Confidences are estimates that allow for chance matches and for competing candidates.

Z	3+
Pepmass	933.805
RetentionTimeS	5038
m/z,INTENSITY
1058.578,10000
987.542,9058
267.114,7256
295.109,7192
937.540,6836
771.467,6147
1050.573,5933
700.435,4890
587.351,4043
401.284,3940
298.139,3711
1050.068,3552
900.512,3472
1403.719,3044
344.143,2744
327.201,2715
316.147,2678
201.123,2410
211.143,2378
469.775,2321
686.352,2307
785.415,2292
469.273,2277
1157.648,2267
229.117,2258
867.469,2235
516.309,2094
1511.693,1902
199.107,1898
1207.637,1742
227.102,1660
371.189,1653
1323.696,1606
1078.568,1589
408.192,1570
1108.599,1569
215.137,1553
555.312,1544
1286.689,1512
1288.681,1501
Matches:
- MYIEQYEPTKIDMVASEALADLIR	99%
Mods: none | Molecular formula: C124H199N29O40S2 | Matched intensity: 65% | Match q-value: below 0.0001 | Protein match: UDP-Glucose-Pyrophosphorylase/Phosphoglucomutase (UGP/PGM, B7GE51) | Taxon: Phaeodactylum tricornutum | Precursor neutral mass: 2798.393 Da
Matched peaks:
1058.578: y(10)
987.542: y(9)
267.114: a(2)
295.109: b(2)
771.467: y(7)
700.435: y(6)
587.351: y(5)
401.284: y(3)
900.512: y(8)
1403.719: y(13)
327.201: int(PTK)
201.123: int(ID-CO)
686.352: int(PTKIDM)
1157.648: y(11)
229.117: int(ID)
516.309: y(4)
1511.693: b(12)
199.107: int(PT)
227.102: int(EP)
371.189: int(IEQ)
408.192: b(3)
555.312: int(PTKID)
1288.681: y(12)

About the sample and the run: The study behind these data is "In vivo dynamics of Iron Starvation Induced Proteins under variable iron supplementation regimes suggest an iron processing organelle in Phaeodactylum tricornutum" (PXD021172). The material is from Phaeodactylum tricornutum. Sample details: material: cells. Cleavage enzyme: trypsin. Instrument used: Q Exactive Plus.